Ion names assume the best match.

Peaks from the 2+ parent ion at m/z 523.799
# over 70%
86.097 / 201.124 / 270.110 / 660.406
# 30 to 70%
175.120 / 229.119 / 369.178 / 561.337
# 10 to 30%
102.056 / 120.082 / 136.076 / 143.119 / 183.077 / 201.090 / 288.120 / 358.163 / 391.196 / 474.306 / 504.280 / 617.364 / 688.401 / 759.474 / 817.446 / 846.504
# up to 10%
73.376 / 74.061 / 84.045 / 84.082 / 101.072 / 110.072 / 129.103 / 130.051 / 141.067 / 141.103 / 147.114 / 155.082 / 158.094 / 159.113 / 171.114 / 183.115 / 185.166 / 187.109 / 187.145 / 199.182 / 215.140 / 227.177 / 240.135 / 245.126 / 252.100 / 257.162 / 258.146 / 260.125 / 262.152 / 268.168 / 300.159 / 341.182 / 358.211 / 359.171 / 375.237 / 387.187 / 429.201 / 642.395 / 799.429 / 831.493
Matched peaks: 175.12 -> y1 +R, 375.24 -> y3 +SL, 474.31 -> y4 +V, 561.34 -> y5 +S, 660.41 -> y6 +V, 258.15 -> b2 +EK, 387.19 -> b3 +E, 158.09 -> y1-NH3, 358.21 -> y3-NH3, 642.40 -> y6-H2O, 240.14 -> b2-H2O, 369.18 -> b3-H2O, 102.06 -> a1, 84.05 -> imm(E-H2O), 84.08 -> imm(K-NH3), 86.10 -> imm(L/I)
Shortlist:
1. EKEVSVSLR (prob. 98%)
PTMs: none; Chemical formula: C44H79N13O16; Backbone bonds with an ion: 6 of 8; Order taken from the database: E1-K2, S7-L8

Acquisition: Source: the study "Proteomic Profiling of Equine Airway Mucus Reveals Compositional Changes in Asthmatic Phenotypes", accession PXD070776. Species sampled: Equus caballus. Sample conditions: material: airway mucus from bronchoalveolar lavage fluid; extract: Alcian Blue precipitated mucus pellet, FASP tryptic digest. Digested with trypsin. Instrument used: Q Exactive HF. Fragmentation used: HCD.